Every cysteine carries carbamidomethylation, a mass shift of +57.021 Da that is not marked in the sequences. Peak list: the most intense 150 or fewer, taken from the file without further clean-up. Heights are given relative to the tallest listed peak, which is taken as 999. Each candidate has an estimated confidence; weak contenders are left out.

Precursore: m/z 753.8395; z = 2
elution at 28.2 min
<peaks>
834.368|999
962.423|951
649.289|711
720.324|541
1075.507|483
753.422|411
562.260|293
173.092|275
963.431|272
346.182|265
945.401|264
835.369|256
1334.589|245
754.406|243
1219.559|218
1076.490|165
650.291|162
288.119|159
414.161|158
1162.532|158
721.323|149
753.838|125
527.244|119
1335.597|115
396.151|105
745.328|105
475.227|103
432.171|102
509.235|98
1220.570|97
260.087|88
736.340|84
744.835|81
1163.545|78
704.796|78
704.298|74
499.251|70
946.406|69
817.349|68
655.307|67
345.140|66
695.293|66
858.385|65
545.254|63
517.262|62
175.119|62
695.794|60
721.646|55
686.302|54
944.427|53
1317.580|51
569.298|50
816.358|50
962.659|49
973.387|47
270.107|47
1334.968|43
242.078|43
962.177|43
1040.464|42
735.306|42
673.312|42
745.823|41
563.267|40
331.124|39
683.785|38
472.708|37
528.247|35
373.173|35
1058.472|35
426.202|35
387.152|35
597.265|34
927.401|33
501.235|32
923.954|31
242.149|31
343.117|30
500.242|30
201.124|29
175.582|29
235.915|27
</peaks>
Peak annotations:
| m/z | ion |
|---|---|
| 175.119 | y1 +R |
| 346.182 | y3 +GN |
| 475.227 | y4 +E |
| 562.260 | y5 +S |
| 649.289 | y6 +S |
| 720.324 | y7 +A |
| 834.368 | y8 +N |
| 962.423 | y9 +Q |
| 1075.507 | y10 +L |
| 1162.532 | y11 +S |
| 1219.559 | y12 +G |
| 1334.589 | y13 +D |
| 173.092 | b2 +TA |
| 288.119 | b3 +D |
| 345.140 | b4 +G |
| 432.171 | b5 +S |
| 545.254 | b6 +L |
| 673.312 | b7 +Q |
| 858.385 | b9 +NA |
| 816.358 | y8-H2O |
| 817.349 | y8-NH3 |
| 944.427 | y9-H2O |
| 945.401 | y9-NH3 |
| 472.708 | y9-H2O 2+ |
| 1058.472 | y10-NH3 |
| 1317.580 | y13-NH3 |
| 270.107 | b3-H2O |
| 414.161 | b5-H2O |
| 527.244 | b6-H2O |
| 655.307 | b7-H2O |
| 927.401 | b10-H2O |
| 517.262 | a6 |
| 744.835 | p-H2O 2+ |
| 745.328 | p-NH3 2+ |
| 753.838 | p 2+ |
| 201.124 | int. SL |
| 242.078 | int. DGS-H2O |
| 242.149 | int. LQ |
| 260.087 | int. DGS |
| 331.124 | int. ADGS |
| 373.173 | int. DGSL |
| 528.247 | b6-H2O isotope |
| 563.267 | y5 isotope |
| 650.291 | y6 isotope |
| 721.323 | y7 isotope |
| 835.369 | y8 isotope |
| 946.406 | y9-NH3 isotope |
| 963.431 | y9 isotope |
| 1163.545 | y11 isotope |
| 1220.570 | y12 isotope |
| 1335.597 | y13 isotope |
Interpretation: TADGSLQNASSEGNR (prob. 99%)
PTMs: none | Molecular formula: C57H95N21O27 | Monoisotopic mass: 1505.6706 Da | Error: -4.1 ppm | Explained intensity: 80% | Backbone bonds with an ion: 12 of 14 | Protein match: Fragile X messenger ribonucleoprotein 1 (Fmr1, A0A9J7GL50) | Neutral mass: 1505.664 Da

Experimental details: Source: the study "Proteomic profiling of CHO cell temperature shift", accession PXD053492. Source species: Cricetulus griseus. Sample conditions: strain: CHO-K1 (monoclonal antibody producing); material: cells; medium: SFM-II; treatment: 37 °C (no shift). For digestion, trypsin was used. Acquisition details: instrument Orbitrap Eclipse, fragmentation HCD.